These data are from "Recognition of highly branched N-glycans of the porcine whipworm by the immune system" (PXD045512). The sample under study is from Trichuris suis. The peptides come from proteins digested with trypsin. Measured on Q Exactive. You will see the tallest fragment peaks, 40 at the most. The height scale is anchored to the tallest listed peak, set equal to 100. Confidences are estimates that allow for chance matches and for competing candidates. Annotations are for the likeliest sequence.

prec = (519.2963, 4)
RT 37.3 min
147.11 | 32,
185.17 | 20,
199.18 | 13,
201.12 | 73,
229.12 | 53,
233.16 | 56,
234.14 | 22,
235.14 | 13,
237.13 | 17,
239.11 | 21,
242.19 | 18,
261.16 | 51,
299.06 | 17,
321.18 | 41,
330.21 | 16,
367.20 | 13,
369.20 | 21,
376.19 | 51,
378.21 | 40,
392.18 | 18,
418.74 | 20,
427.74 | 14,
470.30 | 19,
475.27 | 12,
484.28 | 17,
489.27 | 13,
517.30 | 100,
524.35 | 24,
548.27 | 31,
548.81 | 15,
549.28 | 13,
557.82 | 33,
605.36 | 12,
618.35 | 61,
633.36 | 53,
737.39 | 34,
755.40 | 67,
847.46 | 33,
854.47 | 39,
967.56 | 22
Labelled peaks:
| m/z | ion |
|---|---|
| 147.11 | y1 +K |
| 234.14 | y2 +S |
| 321.18 | y3 +S |
| 517.30 | y5 +PV |
| 618.35 | y6 +T |
| 755.40 | y7 +H |
| 378.21 | y7 2+ |
| 854.47 | y8 +V |
| 427.74 | y8 2+ |
| 967.56 | y9 +L |
| 484.28 | y9 2+ |
| 557.82 | y10 2+ +F |
| 242.19 | b2 +LK |
| 470.30 | b4 +LD |
| 633.36 | b5 +Y |
| 847.46 | b7 +VD |
| 737.39 | y7-H2O |
| 369.20 | y7-H2O 2+ |
| 418.74 | y8-H2O 2+ |
| 548.81 | y10-H2O 2+ |
| 201.12 | int(LD-CO) |
| 229.12 | int(LD) |
| 233.16 | int(LF-CO) |
| 237.13 | int(VH) |
| 239.11 | int(HT) |
| 261.16 | int(LF) |
| 376.19 | int(DLF) |
| 392.18 | int(LDY) |
| 489.27 | int(DLFL) |
Shortlist:
* LKLDYVDLFLVHTPVSSK (confident, 99%)
Theoretical neutral mass: 2073.1510 Da
Precursor error: +2.4 ppm
Share of listed intensity explained: 85%
Bonds covered: 13 of 17
Observed mass: 2073.156 Da
Order not fixed by the main ion series: L1-K2, L3-D4, V6-D7, P14-V15